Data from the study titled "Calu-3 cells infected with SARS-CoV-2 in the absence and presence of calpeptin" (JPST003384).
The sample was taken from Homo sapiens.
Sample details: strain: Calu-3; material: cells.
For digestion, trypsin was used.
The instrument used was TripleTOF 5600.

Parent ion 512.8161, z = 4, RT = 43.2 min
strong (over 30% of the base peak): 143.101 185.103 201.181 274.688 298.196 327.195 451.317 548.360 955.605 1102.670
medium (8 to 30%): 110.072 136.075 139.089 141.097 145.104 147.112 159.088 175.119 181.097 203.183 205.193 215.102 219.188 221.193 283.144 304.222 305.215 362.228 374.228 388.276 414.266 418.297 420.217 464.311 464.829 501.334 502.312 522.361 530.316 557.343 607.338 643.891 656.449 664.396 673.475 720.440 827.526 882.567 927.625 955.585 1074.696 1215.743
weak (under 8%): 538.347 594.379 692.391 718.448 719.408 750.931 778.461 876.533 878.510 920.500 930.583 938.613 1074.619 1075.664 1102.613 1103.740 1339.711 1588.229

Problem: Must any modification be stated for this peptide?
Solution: Yes, it has an iTRAQ 8-plex tag on the N-terminus and an iTRAQ 8-plex tag on K13.

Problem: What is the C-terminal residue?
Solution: Lysine (K)

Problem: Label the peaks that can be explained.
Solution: 451.317 -> y1+ +K[iTRAQ8plex], 548.360 -> y2+ +P, 274.688 -> y2++, 673.475 -> b3+ +[iTRAQ8plex]-RIV, 827.526 -> b5+ +PG, 414.266 -> b5++, 955.605 -> b6+ +Q, 1102.670 -> b7+ +F, 1215.743 -> b8+ +L, 643.891 -> b9++ +A, 750.931 -> b11++ +VD, 1075.664 -> y7-H2O+, 656.449 -> b3-NH3+

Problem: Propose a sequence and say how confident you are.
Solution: [iTRAQ8plex]-RIVPGQFLAVDPK[iTRAQ8plex]
How sure: 0.99
Close rivals: none in contention